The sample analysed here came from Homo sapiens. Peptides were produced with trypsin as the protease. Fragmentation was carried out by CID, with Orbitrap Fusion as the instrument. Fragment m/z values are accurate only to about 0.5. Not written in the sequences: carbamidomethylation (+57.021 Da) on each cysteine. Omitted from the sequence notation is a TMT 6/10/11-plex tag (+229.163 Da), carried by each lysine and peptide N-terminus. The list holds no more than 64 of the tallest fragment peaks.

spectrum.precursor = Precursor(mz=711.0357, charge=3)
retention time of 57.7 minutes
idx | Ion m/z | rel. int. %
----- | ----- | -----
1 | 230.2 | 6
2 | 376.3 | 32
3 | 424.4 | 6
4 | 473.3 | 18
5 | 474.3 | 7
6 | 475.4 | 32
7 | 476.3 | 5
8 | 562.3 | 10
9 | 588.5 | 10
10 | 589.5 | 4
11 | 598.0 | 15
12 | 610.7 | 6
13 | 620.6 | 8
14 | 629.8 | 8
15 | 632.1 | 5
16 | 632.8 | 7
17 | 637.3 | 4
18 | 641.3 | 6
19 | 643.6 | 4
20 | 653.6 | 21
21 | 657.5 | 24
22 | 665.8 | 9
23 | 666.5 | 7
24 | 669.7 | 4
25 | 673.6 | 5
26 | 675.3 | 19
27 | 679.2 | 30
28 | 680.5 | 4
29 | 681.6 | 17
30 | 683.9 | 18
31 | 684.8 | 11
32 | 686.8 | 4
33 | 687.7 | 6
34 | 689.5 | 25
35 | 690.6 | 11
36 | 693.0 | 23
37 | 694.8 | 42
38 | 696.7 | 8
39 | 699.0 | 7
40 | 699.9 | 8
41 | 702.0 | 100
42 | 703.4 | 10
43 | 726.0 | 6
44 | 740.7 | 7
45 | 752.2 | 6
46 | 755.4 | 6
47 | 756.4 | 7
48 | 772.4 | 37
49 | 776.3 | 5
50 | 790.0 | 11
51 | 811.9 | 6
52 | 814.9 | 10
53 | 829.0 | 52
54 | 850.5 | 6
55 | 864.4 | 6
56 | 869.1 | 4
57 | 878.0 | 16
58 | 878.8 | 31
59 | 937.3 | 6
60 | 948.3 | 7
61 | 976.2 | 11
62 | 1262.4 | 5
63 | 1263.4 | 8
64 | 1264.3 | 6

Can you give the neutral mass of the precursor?
Subtract 1.00728 from the m/z and multiply the result by 3: 2130.085 Da.

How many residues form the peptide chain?
Residue count: 14.

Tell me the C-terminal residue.
Lysine, K.

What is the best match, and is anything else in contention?
HQWPSEEASM[+15.9949]DLVK, very strong

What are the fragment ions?
376.3 -> y1, 475.4 -> y2, 588.5 -> y3, 703.4 -> y4, 850.5 -> y5, 726.0 -> y11^2+, 562.3 -> b7^2+, 598.0 -> b8^2+, 641.3 -> b9^2+, 772.4 -> b11^2+, 829.0 -> b12^2+, 878.8 -> b13^2+, 476.3 -> y2 iso1, 589.5 -> y3 iso1

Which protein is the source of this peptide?
Actin filament-associated protein 1 (AFAP1, Q8N556), residues 139 to 152.